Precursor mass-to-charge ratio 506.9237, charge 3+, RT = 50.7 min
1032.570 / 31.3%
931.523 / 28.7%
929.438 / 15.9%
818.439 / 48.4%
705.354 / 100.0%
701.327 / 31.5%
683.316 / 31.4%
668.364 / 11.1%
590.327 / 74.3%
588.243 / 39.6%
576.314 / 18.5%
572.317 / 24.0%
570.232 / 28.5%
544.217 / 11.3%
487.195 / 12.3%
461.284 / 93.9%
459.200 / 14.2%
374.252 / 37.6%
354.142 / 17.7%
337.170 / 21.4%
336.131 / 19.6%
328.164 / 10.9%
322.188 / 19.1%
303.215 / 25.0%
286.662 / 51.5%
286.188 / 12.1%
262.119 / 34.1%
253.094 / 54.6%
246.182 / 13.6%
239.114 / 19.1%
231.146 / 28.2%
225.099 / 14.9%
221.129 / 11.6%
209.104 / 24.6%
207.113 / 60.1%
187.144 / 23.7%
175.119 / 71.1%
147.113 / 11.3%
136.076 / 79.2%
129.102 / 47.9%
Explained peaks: y1 +R at 175.12, y2 +K at 303.22, y3 +A at 374.25, y4 +S at 461.28, y4 2+ at 231.15, y5 +E at 590.33, y6 +D at 705.35, y7 +L at 818.44, y8 +L at 931.52, y9 +T at 1032.57, b4 at 487.20, b5 +T at 588.24, b6 +L at 701.33, b8 +LD at 929.44, y2-NH3 at 286.19, y5-H2O at 572.32, y5-H2O 2+ at 286.66, y10-H2O 2+ at 576.31, b5-H2O at 570.23, b6-H2O at 683.32, a2 at 207.11, a4 at 459.20, int DH-CO at 225.10, int HT at 239.11, int DH at 253.09, int DHT-H2O at 336.13, int DHT at 354.14, imm. Y at 136.08
Proposed sequence: AYDHTLLDESAKR, confident, 99%
PTMs: none; Calculated monoisotopic mass: 1517.7474 Da; Matched intensity: 82%; Bond coverage: 9 of 12; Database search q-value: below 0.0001; Source protein: Small ribosomal subunit protein uS10 (rpsJ, Q8RIF4); Residues: 12-24; Organism: Fusobacterium nucleatum; Measured neutral mass: 1517.749 Da; Order taken from the database: A1-H4

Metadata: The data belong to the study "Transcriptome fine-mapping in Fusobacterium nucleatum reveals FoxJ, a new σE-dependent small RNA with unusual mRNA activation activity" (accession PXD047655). The sample was obtained from Fusobacterium nucleatum subsp. nucleatum ATCC 23726. Sample conditions: strain: ATCC 23726; material: cells; genome: NZ_CP028109.1. Proteins were digested with trypsin. Tandem mass spectra were obtained on Orbitrap Fusion by means of HCD fragmentation.